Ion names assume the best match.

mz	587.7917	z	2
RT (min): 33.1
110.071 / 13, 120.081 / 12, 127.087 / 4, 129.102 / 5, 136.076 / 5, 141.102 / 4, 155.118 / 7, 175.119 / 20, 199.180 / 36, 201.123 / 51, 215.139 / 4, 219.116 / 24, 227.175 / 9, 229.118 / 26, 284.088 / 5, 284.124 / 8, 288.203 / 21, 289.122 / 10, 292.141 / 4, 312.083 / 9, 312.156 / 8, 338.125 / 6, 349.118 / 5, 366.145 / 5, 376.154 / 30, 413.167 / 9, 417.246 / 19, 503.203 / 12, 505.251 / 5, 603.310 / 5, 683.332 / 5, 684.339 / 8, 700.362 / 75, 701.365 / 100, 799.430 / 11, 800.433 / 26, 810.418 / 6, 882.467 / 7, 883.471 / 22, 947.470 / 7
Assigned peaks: y1 (175.119) | a2 (201.123) | b2 (229.118) | int. PAD (284.124) | y2 (288.203) | b3-CH4SO (312.156) | b3 (376.154) | int. PADE (413.167) | y3 (417.246) | y5 (603.310) | y6-NH3 (683.332) | y6 (700.362) | y7 (799.430) | y8-CH4SO (882.467)
Sequences that fit:
- DIM[+15.9949]VPADELR (confident)
Modified residues: oxidation on M3
Elemental formula: C49H83N13O18S
Calculated monoisotopic mass: 1173.5700 Da
Precursor mass error: -1.0 ppm
Intensity explained: 45%
Protein match: Alpha-2-macroglobulin (a2m, S6DEP8)
Observed mass: 1173.569 Da

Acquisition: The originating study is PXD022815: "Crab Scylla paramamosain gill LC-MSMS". Material from Scylla paramamosain was analysed. Gill proteins extracted with 8 M urea and sonication, cleaned up, separated by SDS-PAGE in five fractions, in-gel trypsin digestion, fractions pooled; C18 nanoLC with 194 min gradient on Orbitrap Fusion Lumos, DDA HCD; MaxQuant LFQ. Protein cleavage by trypsin. The instrument was Orbitrap Fusion Lumos, and the fragmentation method was HCD.